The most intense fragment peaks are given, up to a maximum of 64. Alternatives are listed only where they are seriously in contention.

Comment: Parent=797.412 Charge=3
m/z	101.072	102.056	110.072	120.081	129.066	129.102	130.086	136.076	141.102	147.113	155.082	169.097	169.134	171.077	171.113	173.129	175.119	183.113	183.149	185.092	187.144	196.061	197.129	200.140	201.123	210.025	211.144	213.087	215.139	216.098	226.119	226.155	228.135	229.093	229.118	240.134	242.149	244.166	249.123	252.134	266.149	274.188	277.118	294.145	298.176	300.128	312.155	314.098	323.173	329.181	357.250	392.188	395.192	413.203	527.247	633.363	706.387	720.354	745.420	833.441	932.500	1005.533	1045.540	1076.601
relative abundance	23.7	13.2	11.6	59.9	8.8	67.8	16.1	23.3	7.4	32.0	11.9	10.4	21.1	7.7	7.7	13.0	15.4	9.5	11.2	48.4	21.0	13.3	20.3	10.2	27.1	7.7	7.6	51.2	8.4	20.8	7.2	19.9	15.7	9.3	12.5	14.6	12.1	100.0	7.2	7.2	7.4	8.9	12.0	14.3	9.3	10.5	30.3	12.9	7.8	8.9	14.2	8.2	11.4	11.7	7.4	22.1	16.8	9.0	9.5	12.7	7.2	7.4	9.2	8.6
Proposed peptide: DPVTNLNNAFEVAEKYLDIPK
Probability correct: 0.90
Close rivals: none in contention
Modifications: none
Formula: C108H168N26O35
Calculated mass: 2389.2165 Da
Backbone bonds with an ion: 8 of 20
Protein match: Alpha-actinin-4 (ACTN4, O43707)
Position in protein: 219-239
Observed mass: 2389.214 Da
Stretches of unproven order: D1-P2, L6-V12, A13-D18
Fragment matches:
- y2+, 244.166
- y1-H2O+, 129.102
- immonium F, 120.081
- b2+, 213.087
- a2+, 185.092
- y1+, 147.113
- b3+, 312.155
- immonium Y, 136.076
- y2-H2O+, 226.155
- y1-NH3+, 130.086
- b3-H2O+, 294.145
- y3+, 357.250
- immonium E, 102.056
- b4+, 413.203
- b4-H2O+, 395.192
- NNA internal, 300.128
- PVT internal, 298.176
- TNL internal, 329.181
- y9+, 1076.601
- b5+, 527.247
- y16++, 932.500

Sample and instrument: Species sampled: Homo sapiens. Sample conditions: material: peripheral blood mononuclear cells; treatment: inflammatory stimulation; extract: nuclear proteins; method: Q Exactive LC-MS/MS. The spectra were recorded with HCD fragmentation.